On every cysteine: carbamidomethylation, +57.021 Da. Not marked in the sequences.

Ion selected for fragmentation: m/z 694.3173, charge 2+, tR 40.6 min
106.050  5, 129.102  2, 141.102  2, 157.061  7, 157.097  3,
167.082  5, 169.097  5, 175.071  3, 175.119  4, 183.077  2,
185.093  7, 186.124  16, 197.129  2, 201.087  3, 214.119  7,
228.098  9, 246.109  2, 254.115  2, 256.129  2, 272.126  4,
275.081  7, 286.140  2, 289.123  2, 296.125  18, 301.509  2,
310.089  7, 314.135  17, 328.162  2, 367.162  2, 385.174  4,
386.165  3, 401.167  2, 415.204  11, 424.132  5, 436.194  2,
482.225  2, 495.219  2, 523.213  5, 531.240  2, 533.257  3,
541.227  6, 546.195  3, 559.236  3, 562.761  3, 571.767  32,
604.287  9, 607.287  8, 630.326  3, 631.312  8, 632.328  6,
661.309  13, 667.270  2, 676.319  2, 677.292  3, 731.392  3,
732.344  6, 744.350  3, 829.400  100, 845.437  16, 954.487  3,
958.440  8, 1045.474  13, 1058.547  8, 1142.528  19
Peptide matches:
1. SSAPSEPAGPACTR | confident
Chemical formula: C55H90N18O22S
Monoisotopic mass: 1386.6198 Da
Precursor error: +0.2 ppm
Explained intensity: 69%
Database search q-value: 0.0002
Protein: Reticulon (RTN3, Q6IFY8)
Position in protein: 14-27
Neutral mass: 1386.620 Da
Matched peaks: internal-AP-CO = 141.102, b2-H2O = 157.061, internal-PS-CO = 157.097, internal-PS-H2O = 167.082, internal-AP = 169.097, b2 = 175.071, y1 = 175.119, internal-PS = 185.093, b3-H2O = 228.098, b3 = 246.109, internal-SAP = 256.129, internal-PSE-H2O = 296.125, internal-PSE = 314.135, internal-APSE = 385.174, y8++ = 415.204, y3 = 436.194, internal-PSEPA = 482.225, a6 = 531.240, b6-H2O = 541.227, b6 = 559.236, y11-H2O++ = 562.761, y11++ = 571.767, y5 = 604.287, y12++ = 607.287, y6 = 661.309, y7 = 732.344, y8 = 829.400, y9 = 958.440, y10 = 1045.474, y11 = 1142.528

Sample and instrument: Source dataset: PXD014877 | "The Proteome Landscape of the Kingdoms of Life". The sample: organism: Gallus gallus; fraction: high-pH fraction 7. For digestion, trypsin was used. Spectra were acquired by HCD fragmentation; the instrument was Q Exactive.